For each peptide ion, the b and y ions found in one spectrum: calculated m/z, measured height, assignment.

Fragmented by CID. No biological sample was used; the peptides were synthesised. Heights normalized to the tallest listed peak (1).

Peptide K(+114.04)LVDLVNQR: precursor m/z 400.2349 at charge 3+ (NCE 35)
175.119  0.020 = y1
209.114  0.080 = y3++
258.648  0.100 = y4++
285.666  0.010 = b4++
303.178  0.050 = y2
315.190  0.030 = y5++
342.208  0.070 = b5++
356.229  0.040 = b2
372.704  0.030 = y6++
391.742  0.540 = b6++
417.220  1.000 = y3
422.238  0.020 = y7++
448.764  0.050 = b7++
455.298  0.030 = b3
478.780  0.010 = y8++
516.289  0.090 = y4
570.325  0.060 = b4
683.409  0.340 = b5
782.477  0.040 = b6

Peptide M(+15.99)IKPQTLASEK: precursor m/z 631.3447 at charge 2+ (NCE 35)
261.127  0.120 = b2
486.274  0.010 = b4
501.285  0.550 = y9++
557.827  0.010 = y10++
614.333  0.050 = b5
776.415  0.050 = y7
873.468  0.010 = y8
1001.563  1.000 = y9
1114.647  0.010 = y10
1115.577  0.020 = b10

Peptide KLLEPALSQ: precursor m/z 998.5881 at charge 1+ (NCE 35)
347.193  0.020 = y3
355.270  0.010 = b3
418.230  0.010 = y4
484.313  0.130 = b4
515.282  1.000 = y5
581.366  0.030 = b5
644.325  0.090 = y6
652.403  0.160 = b6
757.409  0.060 = y7
765.487  0.970 = b7
852.519  1.000 = b8
870.493  0.160 = y8

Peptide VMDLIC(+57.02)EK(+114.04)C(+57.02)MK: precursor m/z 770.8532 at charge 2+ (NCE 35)
231.116  0.020 = b2
278.153  0.020 = y2
346.143  0.200 = b3
438.184  0.150 = y3
459.227  0.150 = b4
485.201  0.030 = y6++
541.743  0.100 = y7++
572.311  0.110 = b5
598.285  0.110 = y8++
632.280  0.010 = b9++
655.799  0.320 = y9++
680.322  0.190 = y4
697.800  0.030 = b10++
721.319  0.120 = y10++
732.342  0.070 = b6
809.364  0.200 = y5
861.384  0.060 = b7
969.395  1.000 = y6
1082.479  0.320 = y7
1103.522  0.110 = b8
1195.563  0.070 = y8
1263.553  0.040 = b9
1310.590  0.140 = y9
1394.594  0.090 = b10